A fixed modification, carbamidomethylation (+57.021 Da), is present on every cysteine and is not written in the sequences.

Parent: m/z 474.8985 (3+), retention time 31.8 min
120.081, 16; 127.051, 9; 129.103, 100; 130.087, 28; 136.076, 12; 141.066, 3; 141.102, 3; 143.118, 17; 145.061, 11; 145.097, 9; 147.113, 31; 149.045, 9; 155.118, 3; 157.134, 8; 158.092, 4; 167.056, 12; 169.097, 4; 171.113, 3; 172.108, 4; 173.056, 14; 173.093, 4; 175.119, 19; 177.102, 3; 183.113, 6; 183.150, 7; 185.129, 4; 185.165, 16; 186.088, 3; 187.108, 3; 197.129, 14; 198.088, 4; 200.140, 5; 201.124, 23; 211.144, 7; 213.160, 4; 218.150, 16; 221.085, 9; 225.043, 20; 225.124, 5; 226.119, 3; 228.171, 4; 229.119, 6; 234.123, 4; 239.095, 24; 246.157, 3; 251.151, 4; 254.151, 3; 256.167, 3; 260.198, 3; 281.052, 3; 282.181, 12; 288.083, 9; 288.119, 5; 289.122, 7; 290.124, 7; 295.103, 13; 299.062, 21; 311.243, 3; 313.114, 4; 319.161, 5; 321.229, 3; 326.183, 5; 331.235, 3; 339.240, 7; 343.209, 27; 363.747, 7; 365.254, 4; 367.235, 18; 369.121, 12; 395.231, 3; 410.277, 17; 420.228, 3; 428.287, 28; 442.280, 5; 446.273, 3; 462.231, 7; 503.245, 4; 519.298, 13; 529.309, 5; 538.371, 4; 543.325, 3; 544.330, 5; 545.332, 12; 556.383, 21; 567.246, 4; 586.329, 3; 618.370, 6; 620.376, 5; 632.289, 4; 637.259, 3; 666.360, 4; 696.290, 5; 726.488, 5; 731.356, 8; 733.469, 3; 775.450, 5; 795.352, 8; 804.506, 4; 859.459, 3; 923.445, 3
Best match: DGDLVKVETM[Oxidation]GDK
Assignment confidence: very likely
Calculated monoisotopic mass: 1421.6708 Da; Precursor mass error: +2.0 ppm; Explained intensity: 27%; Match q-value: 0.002
Annotation: 147.113 y1 | 319.161 y3 | 567.246 y5 | 696.290 y6 | 795.352 y7 | 923.445 y8 | 462.231 y8++ | 173.056 b2 | 288.083 b3 | 129.103 y1-H2O | 130.087 y1-NH3 | 632.289 y6-CH4SO | 731.356 y7-CH4SO | 859.459 y8-CH4SO | 503.245 y9-NH3++ | 145.061 a2

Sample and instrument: Cell pellets lysed by bead beating in TEAB/NaDOC/B-PER, TCA precipitation, reduction, alkylation, trypsin digestion, HLB SPE; nanoLC C18 (EASY-nLC 1200) with Q Exactive Plus Orbitrap, DDA top 10, label-free quantification. Sample conditions: organism: Clostridium kluyveri-dominated enrichment culture; material: cell pellet; medium: mineral medium. Enzymatic digestion was performed using trypsin. Fragmentation type: HCD.